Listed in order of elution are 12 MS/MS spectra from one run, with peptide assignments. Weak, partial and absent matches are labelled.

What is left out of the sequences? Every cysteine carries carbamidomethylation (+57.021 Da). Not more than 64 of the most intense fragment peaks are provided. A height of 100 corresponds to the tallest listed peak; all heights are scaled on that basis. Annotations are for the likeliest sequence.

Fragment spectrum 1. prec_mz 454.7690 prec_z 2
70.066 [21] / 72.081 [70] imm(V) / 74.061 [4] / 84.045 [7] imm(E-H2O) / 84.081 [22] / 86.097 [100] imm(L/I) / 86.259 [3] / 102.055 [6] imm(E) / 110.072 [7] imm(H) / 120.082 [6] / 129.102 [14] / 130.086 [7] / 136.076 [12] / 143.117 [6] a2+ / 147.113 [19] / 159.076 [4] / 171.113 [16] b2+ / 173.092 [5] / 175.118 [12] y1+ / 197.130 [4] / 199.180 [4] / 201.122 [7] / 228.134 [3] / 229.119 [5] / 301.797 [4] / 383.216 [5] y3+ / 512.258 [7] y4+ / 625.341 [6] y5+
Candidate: VALLEAHR [0.80]

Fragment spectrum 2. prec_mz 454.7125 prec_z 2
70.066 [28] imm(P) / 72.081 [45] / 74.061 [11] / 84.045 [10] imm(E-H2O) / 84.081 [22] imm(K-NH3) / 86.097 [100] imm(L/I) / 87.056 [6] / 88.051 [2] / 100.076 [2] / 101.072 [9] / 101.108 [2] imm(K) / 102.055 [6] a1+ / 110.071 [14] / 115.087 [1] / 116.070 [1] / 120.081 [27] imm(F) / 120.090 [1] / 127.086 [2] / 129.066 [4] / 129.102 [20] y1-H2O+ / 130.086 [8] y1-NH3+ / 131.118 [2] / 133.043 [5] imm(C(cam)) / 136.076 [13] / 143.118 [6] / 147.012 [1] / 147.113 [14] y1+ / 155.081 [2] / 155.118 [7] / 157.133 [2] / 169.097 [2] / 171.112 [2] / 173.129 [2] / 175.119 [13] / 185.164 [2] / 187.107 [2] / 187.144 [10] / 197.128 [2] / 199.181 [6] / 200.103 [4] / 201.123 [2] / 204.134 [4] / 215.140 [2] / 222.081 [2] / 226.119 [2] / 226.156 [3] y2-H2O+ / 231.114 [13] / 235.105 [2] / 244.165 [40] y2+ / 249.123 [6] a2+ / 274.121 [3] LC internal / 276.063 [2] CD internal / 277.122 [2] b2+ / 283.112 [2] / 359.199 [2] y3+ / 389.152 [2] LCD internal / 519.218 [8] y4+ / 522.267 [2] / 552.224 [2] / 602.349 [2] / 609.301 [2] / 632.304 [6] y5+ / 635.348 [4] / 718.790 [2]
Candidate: EFLCDPK [0.75]

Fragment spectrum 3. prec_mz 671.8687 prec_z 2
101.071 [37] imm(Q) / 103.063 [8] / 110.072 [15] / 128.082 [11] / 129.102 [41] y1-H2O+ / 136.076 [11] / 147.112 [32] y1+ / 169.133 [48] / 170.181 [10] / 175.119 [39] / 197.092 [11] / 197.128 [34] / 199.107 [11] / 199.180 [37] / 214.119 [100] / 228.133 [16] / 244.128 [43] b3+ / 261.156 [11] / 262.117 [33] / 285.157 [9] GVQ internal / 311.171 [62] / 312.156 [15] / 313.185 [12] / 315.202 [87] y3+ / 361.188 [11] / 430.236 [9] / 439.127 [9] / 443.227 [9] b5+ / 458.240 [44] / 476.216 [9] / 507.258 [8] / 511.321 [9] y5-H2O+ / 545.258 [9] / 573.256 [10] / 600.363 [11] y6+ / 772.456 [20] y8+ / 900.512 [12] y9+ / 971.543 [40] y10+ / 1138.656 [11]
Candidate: SGVQAQTAATLPAK [0.95]
Calculated monoisotopic mass: 1341.7252 Da; Backbone bonds with an ion: 7 of 13; From protein: Spectrin beta chain (SPTBN1, A0A674HSL6)

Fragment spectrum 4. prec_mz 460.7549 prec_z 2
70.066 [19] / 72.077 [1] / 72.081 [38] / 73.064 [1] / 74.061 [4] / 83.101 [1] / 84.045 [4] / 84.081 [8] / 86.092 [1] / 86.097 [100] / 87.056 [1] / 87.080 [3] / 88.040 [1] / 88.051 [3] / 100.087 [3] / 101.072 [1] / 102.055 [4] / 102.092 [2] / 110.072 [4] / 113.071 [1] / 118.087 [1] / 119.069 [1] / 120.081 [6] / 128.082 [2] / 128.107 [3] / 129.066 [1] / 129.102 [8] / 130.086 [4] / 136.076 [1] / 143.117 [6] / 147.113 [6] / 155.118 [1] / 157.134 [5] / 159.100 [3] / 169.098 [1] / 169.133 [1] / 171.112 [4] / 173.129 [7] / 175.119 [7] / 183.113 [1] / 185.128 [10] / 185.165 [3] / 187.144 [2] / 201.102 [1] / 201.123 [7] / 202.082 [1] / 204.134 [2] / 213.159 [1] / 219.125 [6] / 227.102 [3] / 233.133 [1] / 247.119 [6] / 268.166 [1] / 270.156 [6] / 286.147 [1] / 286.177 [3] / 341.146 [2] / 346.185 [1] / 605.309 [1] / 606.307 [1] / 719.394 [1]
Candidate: none found

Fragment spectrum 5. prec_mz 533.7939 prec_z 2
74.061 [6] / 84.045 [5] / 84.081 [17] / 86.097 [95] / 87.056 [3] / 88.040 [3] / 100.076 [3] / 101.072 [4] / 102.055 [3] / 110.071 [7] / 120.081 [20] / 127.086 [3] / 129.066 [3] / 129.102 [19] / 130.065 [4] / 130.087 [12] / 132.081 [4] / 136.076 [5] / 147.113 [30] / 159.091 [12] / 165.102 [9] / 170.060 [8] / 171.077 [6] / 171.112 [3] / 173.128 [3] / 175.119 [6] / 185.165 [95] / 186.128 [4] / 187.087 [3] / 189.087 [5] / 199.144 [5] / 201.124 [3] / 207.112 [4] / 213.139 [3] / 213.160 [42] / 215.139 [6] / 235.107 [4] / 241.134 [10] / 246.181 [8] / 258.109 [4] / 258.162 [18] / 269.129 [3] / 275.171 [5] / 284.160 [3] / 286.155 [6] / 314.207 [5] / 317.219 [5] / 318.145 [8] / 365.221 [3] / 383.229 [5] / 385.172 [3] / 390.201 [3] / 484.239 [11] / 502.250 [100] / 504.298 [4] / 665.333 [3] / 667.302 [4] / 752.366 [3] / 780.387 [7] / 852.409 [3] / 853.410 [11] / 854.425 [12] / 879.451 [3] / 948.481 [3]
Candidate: not identified

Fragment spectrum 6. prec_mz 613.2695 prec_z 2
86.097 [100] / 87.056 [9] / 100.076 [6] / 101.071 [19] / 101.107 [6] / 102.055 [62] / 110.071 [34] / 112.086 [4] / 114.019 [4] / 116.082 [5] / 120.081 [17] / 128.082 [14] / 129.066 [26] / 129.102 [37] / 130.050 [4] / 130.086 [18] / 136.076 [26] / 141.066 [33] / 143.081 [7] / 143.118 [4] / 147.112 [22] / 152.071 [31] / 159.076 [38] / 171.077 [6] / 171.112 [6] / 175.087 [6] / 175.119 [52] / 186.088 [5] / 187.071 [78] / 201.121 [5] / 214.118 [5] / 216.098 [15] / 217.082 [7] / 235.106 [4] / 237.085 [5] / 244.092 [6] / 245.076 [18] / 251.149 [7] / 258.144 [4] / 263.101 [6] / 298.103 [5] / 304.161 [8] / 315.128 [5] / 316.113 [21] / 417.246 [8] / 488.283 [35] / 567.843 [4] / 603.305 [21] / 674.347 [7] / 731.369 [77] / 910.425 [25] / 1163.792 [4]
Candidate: no reliable match

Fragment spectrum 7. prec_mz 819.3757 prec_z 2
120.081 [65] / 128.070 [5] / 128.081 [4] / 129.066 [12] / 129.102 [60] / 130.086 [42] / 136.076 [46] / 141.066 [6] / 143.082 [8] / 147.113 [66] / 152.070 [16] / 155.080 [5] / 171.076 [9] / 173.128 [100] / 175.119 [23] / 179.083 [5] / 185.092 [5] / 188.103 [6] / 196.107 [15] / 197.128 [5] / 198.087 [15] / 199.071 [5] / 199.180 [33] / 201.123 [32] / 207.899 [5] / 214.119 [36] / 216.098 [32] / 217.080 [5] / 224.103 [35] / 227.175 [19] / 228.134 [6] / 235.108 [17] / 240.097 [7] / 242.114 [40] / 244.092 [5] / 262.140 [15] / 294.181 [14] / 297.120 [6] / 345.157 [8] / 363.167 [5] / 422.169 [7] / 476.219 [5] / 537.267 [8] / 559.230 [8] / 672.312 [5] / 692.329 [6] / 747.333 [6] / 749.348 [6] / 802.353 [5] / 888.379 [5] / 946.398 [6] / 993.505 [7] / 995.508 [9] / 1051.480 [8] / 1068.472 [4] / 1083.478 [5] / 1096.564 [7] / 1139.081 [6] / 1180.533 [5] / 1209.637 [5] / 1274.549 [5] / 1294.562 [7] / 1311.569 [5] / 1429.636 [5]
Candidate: no reliable match

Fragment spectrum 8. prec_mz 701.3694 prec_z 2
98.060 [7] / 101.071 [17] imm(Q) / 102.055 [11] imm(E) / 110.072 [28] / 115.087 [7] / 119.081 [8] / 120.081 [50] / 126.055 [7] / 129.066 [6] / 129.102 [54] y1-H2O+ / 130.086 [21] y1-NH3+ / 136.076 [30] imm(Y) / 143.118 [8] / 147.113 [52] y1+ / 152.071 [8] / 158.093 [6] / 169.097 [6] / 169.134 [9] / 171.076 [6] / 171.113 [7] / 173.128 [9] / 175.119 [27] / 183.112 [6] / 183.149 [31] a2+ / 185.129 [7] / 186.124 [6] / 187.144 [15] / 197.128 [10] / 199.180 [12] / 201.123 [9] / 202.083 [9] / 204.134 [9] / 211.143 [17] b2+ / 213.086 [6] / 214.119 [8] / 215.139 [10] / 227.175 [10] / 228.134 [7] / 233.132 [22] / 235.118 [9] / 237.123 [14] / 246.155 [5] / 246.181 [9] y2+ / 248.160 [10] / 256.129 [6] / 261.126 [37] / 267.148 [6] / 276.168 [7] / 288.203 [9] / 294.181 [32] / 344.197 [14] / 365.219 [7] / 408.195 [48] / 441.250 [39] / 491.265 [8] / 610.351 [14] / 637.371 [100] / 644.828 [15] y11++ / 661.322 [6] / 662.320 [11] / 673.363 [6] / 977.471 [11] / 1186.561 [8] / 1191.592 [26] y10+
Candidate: IPPDAELQYEVK [0.55]

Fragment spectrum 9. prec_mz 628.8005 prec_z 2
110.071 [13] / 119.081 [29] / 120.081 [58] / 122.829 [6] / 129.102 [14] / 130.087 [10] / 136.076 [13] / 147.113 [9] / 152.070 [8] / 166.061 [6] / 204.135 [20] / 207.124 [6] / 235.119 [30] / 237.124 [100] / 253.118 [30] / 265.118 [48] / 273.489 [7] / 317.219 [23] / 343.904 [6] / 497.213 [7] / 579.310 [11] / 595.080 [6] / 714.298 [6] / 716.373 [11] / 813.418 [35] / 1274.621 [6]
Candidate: none found

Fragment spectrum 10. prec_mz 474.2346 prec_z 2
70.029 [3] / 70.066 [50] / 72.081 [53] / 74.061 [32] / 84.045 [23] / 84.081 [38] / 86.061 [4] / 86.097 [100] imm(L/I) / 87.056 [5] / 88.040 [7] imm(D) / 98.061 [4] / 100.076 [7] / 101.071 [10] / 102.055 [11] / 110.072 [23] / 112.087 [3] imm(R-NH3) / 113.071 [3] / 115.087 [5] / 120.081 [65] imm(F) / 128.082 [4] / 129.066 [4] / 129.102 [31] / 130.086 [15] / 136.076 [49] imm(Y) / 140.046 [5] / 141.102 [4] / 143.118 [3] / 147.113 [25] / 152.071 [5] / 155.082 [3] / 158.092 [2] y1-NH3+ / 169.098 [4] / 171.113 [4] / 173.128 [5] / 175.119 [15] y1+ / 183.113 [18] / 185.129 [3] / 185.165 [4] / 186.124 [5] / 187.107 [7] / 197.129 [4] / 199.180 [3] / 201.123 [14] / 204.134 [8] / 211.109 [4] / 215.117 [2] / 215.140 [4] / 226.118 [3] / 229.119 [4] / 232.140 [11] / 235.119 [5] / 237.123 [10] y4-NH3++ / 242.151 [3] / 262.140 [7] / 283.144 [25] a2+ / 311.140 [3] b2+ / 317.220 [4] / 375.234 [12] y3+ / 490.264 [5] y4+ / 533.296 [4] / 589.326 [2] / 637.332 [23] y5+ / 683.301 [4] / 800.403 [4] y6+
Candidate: FYFDLSR [0.70]

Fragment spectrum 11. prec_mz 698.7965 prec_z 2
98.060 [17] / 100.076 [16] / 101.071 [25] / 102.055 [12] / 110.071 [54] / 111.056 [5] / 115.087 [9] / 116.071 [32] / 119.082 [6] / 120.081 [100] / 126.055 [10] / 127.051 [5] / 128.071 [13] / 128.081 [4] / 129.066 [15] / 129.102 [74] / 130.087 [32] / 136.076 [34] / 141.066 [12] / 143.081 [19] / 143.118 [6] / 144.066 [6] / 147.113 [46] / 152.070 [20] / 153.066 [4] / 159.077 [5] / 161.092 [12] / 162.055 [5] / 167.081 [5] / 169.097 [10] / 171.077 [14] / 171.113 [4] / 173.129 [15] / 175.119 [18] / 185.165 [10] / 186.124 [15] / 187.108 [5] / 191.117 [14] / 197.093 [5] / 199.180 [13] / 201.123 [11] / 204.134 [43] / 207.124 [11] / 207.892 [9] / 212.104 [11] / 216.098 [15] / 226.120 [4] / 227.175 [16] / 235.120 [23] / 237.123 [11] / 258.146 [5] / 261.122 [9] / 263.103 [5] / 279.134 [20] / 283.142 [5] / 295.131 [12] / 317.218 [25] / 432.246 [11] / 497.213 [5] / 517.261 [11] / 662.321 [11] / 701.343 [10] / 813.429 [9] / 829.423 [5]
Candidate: none found

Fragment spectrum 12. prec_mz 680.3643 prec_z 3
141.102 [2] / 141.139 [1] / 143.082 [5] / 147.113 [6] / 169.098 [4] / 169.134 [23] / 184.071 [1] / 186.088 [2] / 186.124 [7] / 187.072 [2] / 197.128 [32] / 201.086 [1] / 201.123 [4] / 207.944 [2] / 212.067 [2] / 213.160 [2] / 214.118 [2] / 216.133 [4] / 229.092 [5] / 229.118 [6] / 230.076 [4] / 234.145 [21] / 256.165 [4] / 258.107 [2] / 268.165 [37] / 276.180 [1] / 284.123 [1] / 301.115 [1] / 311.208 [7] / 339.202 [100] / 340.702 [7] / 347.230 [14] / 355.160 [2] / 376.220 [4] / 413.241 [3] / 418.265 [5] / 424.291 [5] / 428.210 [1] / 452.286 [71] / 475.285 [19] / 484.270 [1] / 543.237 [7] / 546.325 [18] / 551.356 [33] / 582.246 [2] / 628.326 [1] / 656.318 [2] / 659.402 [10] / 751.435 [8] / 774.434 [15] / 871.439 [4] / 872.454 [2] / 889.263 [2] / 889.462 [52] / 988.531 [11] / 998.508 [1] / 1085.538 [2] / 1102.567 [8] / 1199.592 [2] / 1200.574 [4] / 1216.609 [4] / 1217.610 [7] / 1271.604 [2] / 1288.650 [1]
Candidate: unidentified

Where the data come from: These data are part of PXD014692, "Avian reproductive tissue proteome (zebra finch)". Sample species: Taeniopygia guttata. The study characterises the germline-restricted chromosome (GRC) of the zebra finch and tests whether GRC-linked gene paralogs are translated. Testes from seven males and ovaries from two females were analysed by gel-fractionated shotgun proteomics, searching for peptides specific to GRC-linked versus autosomal paralogs. Recorded for this sample: run type: fraction series; extract: RIPA buffer protein extract, SDS-PAGE in-gel tryptic digest. For digestion, trypsin was used. Mass spectrometer: Q Exactive. Fragmentation method: HCD.